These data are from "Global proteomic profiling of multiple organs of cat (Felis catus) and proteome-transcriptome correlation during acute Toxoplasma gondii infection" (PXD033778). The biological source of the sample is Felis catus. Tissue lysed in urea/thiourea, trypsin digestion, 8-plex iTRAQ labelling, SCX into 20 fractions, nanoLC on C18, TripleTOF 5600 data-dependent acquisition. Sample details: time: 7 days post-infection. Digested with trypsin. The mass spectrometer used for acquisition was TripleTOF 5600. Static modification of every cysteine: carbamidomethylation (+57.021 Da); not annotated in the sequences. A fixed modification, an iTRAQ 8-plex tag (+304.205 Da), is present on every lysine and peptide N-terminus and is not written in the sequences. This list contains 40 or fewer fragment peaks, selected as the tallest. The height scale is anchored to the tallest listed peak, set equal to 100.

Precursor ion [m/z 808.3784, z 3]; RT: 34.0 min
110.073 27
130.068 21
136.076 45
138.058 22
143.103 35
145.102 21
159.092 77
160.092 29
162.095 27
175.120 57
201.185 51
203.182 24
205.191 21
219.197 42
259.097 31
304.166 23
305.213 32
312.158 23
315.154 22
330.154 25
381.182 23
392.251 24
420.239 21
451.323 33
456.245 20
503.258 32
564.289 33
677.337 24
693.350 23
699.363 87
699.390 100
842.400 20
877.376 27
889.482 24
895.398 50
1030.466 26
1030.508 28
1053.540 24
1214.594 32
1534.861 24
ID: SGDEDSWQALSEDPVAQER
Match confidence: confident
Other candidates: none close
PTMs: only the fixed ones
Chemical formula: C94[13C]7H155N28[15N]O40
Theoretical neutral mass: 2422.1191 Da
Error: -2.4 ppm
Share of listed intensity explained: 40%
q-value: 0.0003
Protein: Metallo-beta-lactamase domain-containing protein 1 (MBLAC1, A0ABI7W6U2)
Protein positions: 201-219
Organism: Felis catus
Peaks accounted for: 175.120 y1, 304.166 y2, 503.258 y4, 699.390 y6, 1030.466 y9, 1214.594 y11, 392.251 b1, 564.289 b3, 895.398 b6, 877.376 b6-H2O, 312.158 int(DPV), 159.092 W immonium, 305.213 whole tag